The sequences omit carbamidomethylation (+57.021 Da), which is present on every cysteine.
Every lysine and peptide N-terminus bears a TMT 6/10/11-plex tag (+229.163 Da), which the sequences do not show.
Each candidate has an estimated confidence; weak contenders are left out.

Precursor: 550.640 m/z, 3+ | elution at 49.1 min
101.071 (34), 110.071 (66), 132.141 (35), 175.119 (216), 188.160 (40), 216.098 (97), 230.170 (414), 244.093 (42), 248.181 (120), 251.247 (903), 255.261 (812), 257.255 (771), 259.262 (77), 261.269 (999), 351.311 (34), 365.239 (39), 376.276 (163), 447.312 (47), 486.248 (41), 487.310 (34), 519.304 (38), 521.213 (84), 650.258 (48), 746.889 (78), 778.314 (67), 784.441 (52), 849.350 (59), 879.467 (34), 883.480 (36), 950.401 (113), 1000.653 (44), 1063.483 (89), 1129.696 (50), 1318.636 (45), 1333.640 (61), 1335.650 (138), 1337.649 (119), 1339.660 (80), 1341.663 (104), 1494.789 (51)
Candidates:
1. KITAQEACDR, very likely
Modified residues: only the fixed ones; Matched intensity: 19%; Backbone bonds with an ion: 7 of 9; Protein: Uncharacterized protein (MGAL_10B040977, A0A8B6FPG3); Residues: 21-30; Species: Mytilus galloprovincialis; Neutral mass: 1648.898 Da
Labelled peaks:
101.07 → imm(Q)
175.12 → y1
230.17 → tag ion
521.21 → y4
650.26 → y5
778.31 → y6
849.35 → y7
950.40 → y8
1000.65 → b5
1063.48 → y9
1129.70 → b6

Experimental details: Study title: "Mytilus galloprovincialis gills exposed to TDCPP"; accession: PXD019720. The sample derives from Mytilus galloprovincialis. Recorded for this sample: run type: fraction series; material: gills; mixed conditions: control, solvent control (acetone) and TDCPP 10 µg/L at 7 and 28 days; extract: high pH reversed-phase peptide fraction; fraction: fraction 4. Protease for the digest: trypsin. For these measurements the instrument was LTQ Orbitrap Elite.